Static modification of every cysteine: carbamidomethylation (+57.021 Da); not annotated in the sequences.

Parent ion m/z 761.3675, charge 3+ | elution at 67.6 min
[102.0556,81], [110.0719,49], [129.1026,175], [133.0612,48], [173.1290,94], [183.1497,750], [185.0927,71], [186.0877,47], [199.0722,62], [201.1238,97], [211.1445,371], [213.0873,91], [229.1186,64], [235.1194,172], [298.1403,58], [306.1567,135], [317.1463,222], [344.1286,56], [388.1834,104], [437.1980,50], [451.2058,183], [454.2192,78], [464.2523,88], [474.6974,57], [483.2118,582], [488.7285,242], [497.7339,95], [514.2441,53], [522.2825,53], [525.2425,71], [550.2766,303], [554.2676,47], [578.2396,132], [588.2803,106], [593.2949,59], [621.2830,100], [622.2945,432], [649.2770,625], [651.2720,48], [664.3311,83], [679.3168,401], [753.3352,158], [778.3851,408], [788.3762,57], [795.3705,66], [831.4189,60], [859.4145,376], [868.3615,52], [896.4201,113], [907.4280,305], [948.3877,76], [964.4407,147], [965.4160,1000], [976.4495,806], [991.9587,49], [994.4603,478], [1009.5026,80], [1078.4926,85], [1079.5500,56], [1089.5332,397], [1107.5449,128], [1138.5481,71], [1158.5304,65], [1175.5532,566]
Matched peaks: 965.42 [y9] | 976.45 [b9-H2O] | 183.15 [internal-IP-CO] | 649.28 [internal-PDMPHA] | 483.21 [y9 2+] | 1175.55 [y11] | 994.46 [b9] | 622.29 [y6] | 778.39 [b7] | 679.32 [b6] | 1089.53 [b10-H2O] | 211.14 [internal-IP] | 907.43 [b8] | 550.28 [b5] | 488.73 [b9-H2O 2+] | 317.15 [y3] | 451.21 [b4] | 235.12 [internal-PH] | 753.34 [y7] | 306.16 [internal-PHA] | 578.24 [internal-PDMPH] | 1107.54 [b10] | 588.28 [y11 2+] | 388.18 [y4] | 201.12 [internal-SI] | 497.73 [b9 2+] | 173.13 [internal-SI-CO] | 213.09 [internal-PD] | 1078.49 [y10] | 102.06 [immonium E] | 454.22 [b8 2+] | 948.39 [y9-NH3] | 185.09 [internal-PS] | 525.24 [y5] | 1158.53 [y11-NH3] | 229.12 [internal-VE] | 474.70 [y9-NH3 2+] | 344.13 [internal-PDM] | 1079.55 [a10] | 522.28 [a5] | 868.36 [y8] | 437.20 [internal-MPHA] | 110.07 [immonium H] | 133.06 [y1] | 554.27 [internal-PLPDM] | 186.09 [b2]
Best candidate: NAQHVEVESIPLPDMPHAPSN
Assignment confidence: 99%
PTMs: none | Monoisotopic mass: 2281.0797 Da | Bonds covered: 17 of 20 | Protein match: WW domain-binding protein 11 (WBP11, Q9Y2W2) | Organism: Homo sapiens | Measured neutral mass: 2281.081 Da

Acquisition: The biological source of the sample is Homo sapiens. Sample details: material: bladder tissue; method: LC-MS/MS, Q Exactive HF. Method used for fragmentation: HCD.